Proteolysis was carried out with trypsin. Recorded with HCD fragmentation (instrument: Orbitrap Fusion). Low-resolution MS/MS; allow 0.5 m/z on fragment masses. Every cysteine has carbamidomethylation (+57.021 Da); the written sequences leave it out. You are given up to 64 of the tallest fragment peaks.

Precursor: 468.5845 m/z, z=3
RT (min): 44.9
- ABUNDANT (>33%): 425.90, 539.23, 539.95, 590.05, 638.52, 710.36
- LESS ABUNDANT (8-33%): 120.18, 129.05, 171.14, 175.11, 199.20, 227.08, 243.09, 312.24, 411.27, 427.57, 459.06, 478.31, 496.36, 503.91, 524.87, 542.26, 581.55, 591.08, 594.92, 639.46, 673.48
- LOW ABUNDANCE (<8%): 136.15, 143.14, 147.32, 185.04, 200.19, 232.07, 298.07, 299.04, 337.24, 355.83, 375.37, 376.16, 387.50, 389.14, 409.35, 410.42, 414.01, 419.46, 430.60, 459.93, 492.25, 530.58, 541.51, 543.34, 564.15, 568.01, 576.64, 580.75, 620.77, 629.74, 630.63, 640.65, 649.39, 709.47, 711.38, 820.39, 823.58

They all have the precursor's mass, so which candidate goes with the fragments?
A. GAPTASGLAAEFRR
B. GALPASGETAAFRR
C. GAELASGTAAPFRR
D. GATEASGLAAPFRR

(A)

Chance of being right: 99%
Matched peaks: 590.05 [y11^2] | 638.52 [y12^2] | 425.90 [y12^3] | 539.23 [y10^2] | 129.05 [b2] | 503.91 [y9^2] | 175.11 [y1] | 542.26 [b7] | 120.18 [imm. F] | 478.31 [y3] | 543.34 [b7+i]